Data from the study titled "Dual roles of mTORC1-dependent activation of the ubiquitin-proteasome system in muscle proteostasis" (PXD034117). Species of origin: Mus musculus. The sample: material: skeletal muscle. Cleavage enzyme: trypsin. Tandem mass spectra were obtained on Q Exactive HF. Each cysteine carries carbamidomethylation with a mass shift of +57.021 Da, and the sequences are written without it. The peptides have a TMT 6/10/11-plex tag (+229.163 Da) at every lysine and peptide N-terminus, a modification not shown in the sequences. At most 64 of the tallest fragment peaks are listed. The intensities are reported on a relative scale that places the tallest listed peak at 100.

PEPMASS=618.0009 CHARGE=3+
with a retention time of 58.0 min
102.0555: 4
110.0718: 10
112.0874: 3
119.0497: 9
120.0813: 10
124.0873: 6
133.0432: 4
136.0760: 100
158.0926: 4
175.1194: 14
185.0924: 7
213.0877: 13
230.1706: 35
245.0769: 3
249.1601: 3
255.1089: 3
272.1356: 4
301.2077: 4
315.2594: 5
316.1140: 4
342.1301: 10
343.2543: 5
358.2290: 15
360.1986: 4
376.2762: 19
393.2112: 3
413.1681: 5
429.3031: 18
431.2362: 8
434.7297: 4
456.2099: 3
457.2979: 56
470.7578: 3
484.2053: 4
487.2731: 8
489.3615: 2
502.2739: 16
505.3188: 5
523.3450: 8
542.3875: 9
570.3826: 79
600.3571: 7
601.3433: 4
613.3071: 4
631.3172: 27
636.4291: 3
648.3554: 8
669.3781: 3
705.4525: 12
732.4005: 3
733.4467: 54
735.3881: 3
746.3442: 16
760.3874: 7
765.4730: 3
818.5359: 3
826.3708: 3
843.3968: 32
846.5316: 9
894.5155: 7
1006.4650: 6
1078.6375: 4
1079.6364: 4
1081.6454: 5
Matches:
1. AGVIYIYPDEAAANR (secure, 99%)
Modified residues: only the fixed ones
Formula: C81[13C]4H131N20[15N]O25
Explained intensity: 77%
Backbone bonds with an ion: 13 of 14
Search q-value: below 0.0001
Source protein: AMP deaminase 1 (Ampd1, Q3V1D3)
Position in protein: 210-224
Precursor neutral mass: 1850.981 Da
Stretches of unproven order: A13-N14
Ion assignments:
102.0555: 4 = imm E
110.0718: 10 = unknown
112.0874: 3 = imm R-NH3
119.0497: 9 = unknown
120.0813: 10 = unknown
124.0873: 6 = unknown
133.0432: 4 = unknown
136.0760: 100 = imm Y
158.0926: 4 = y1-NH3
175.1194: 14 = y1
185.0924: 7 = internal PD-CO
213.0877: 13 = internal PD
230.1706: 35 = cleaved tag
245.0769: 3 = internal DE
249.1601: 3 = unknown
255.1089: 3 = unknown
272.1356: 4 = y2-NH3
301.2077: 4 = b1
315.2594: 5 = unknown
316.1140: 4 = internal DEA
342.1301: 10 = internal PDE
343.2543: 5 = unknown
358.2290: 15 = b2
360.1986: 4 = y3
376.2762: 19 = unknown
393.2112: 3 = unknown
413.1681: 5 = internal PDEA
429.3031: 18 = a3
431.2362: 8 = y4
434.7297: 4 = unknown
456.2099: 3 = unknown
457.2979: 56 = b3
470.7578: 3 = unknown
484.2053: 4 = internal PDEAA
487.2731: 8 = unknown
489.3615: 2 = unknown
502.2739: 16 = y5
505.3188: 5 = unknown
523.3450: 8 = unknown
542.3875: 9 = a4
570.3826: 79 = b4
600.3571: 7 = unknown
601.3433: 4 = unknown
613.3071: 4 = y6-H2O
631.3172: 27 = y6
636.4291: 3 = unknown
648.3554: 8 = unknown
669.3781: 3 = unknown
705.4525: 12 = a5
732.4005: 3 = unknown
733.4467: 54 = b5
735.3881: 3 = unknown
746.3442: 16 = y7
760.3874: 7 = unknown
765.4730: 3 = unknown
818.5359: 3 = a6
826.3708: 3 = y8-NH3
843.3968: 32 = y8
846.5316: 9 = b6
894.5155: 7 = unknown
1006.4650: 6 = y9
1078.6375: 4 = unknown
1079.6364: 4 = unknown
1081.6454: 5 = unknown